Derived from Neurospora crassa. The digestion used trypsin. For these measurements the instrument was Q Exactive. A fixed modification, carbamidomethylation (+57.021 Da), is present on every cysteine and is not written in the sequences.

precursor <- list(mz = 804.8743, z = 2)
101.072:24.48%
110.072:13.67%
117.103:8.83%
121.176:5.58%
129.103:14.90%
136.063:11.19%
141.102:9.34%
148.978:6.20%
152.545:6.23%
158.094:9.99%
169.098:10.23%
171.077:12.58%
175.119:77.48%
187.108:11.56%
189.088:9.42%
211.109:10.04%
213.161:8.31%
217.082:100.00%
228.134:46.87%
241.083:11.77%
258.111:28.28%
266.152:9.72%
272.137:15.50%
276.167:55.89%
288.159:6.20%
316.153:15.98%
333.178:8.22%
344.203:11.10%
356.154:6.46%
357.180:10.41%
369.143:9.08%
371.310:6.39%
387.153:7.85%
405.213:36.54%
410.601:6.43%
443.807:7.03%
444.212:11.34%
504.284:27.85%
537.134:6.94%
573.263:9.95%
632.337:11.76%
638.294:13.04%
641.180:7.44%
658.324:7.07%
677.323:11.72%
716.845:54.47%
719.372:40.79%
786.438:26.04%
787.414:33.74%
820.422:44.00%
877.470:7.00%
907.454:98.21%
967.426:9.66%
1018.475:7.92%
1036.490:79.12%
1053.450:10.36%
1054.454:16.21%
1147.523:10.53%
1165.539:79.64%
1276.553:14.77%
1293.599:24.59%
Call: TDVQEESTSQVETR - 0.99
Modifications: none; Elemental formula: C63H105N19O30; Theoretical neutral mass: 1607.7275 Da; Error: +4.1 ppm; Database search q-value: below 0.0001; Organism: Neurospora crassa; Order taken from the database: T1-D2
Peaks accounted for: 175.12 y1; 276.17 y2; 405.21 y3; 504.28 y4; 632.34 y5; 719.37 y6; 820.42 y7; 907.45 y8; 1036.49 y9; 1165.54 y10; 1293.60 y11; 217.08 b2; 316.15 b3; 444.21 b4; 573.26 b5; 158.09 y1-NH3; 1018.48 y9-H2O; 1147.52 y10-H2O; 1276.55 y11-NH3; 638.29 y11-H2O(2+); 189.09 a2; 288.16 a3; 228.13 internal VQ; 258.11 internal QE; 357.18 internal VQE; 369.14 internal QEE-H2O; 387.15 internal QEE; 101.07 immonium Q